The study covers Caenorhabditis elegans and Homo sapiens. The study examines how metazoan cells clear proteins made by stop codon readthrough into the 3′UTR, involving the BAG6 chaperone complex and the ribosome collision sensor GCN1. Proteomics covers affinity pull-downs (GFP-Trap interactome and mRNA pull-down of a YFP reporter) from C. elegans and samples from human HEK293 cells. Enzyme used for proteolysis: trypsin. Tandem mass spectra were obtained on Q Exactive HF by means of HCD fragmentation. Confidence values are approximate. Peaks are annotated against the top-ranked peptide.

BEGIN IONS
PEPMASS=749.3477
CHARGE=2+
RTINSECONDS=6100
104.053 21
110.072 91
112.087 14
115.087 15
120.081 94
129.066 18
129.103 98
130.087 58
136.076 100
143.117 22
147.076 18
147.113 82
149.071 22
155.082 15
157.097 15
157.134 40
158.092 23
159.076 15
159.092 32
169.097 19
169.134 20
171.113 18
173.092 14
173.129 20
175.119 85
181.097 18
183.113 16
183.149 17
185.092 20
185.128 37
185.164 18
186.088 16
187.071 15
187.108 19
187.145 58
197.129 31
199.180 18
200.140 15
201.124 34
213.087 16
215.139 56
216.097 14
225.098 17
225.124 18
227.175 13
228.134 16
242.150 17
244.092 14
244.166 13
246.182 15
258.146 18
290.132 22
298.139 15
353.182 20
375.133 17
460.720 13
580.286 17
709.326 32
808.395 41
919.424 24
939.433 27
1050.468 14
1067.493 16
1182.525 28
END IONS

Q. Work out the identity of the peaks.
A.
175.119: y1
580.286: y5
709.326: y6
808.395: y7
939.433: y8
1067.493: y9
1182.525: y10
185.128: b2
158.092: y1-NH3
1050.468: y9-NH3
157.134: a2
375.133: MDQ internal
104.053: immonium M
112.087: immonium R-NH3
136.076: immonium Y

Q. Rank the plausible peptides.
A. {"ALMDQMVEANYGR": "firm, 99%"}